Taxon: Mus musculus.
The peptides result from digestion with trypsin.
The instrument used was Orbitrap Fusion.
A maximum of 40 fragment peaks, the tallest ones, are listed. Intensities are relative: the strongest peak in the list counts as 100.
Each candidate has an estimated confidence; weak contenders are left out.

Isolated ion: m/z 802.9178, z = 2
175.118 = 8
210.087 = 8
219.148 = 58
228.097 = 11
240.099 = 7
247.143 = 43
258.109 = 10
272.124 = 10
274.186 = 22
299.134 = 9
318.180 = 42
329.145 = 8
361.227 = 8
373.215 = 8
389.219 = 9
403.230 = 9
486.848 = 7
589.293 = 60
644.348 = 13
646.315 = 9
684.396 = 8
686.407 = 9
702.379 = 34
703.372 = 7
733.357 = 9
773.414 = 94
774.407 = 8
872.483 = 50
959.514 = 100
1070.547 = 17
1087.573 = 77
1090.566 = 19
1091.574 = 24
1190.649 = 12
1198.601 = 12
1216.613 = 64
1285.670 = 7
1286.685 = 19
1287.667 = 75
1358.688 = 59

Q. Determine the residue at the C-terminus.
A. Arginine [R].

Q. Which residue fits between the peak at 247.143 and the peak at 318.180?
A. Delta = 71.037; match: alanine (A) (residue mass 71.037).

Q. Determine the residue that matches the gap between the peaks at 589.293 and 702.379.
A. Here the gap is 113.086, a match for leucine or isoleucine (L/I) with its residue mass of 113.084.

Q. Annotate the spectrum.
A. 175.118 (y1 +R) | 274.186 (y2 +V) | 403.230 (y3 +E) | 589.293 (y5 +GE) | 702.379 (y6 +L) | 773.414 (y7 +A) | 872.483 (y8 +V) | 959.514 (y9 +S) | 1087.573 (y10 +Q) | 1216.613 (y11 +E) | 1358.688 (y13 +AA) | 247.143 (b2 +FV) | 318.180 (b3 +A) | 389.219 (b4 +A) | 646.315 (b6 +EQ) | 733.357 (b7 +S) | 1070.547 (y10-NH3) | 1198.601 (y11-H2O) | 219.148 (a2) | 240.099 (internal-EQ-H2O) | 258.109 (internal-EQ) | 272.124 (internal-AAE) | 329.145 (internal-AEQ)

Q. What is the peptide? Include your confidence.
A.
  FVAAEQSVALGEEVR (confidence 99%)

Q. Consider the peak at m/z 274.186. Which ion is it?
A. m/z 274.186, ion y2, the last 2 residues (VR), charge 1+.

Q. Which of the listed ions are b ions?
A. b2, b3, b4, b6 and b7.